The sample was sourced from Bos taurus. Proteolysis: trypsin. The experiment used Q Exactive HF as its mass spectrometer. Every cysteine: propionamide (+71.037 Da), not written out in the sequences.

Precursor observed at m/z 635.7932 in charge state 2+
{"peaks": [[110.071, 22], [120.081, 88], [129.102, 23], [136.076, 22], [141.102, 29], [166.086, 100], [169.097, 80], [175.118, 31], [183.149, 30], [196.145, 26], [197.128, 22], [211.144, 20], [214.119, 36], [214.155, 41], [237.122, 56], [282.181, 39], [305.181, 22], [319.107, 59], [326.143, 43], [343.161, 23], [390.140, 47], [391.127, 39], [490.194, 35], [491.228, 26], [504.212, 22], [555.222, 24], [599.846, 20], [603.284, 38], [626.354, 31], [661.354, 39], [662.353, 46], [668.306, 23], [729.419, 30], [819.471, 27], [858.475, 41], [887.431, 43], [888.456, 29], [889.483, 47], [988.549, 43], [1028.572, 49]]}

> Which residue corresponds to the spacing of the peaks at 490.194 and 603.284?
The two peaks differ by 113.090; this matches leucine or isoleucine (L/I), residue mass 113.084.

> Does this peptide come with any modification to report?
Modified: yes (oxidation on M4).

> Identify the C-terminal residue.
Tyrosine (Y).

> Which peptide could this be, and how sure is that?
VNEM(ox)IIGGGMAY [99%]

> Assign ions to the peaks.
imm Y = 136.076, b2 = 214.119, b3 = 343.161, b4 = 490.194, y6 = 555.222, b5 = 603.284, y7 = 668.306, b9 = 887.431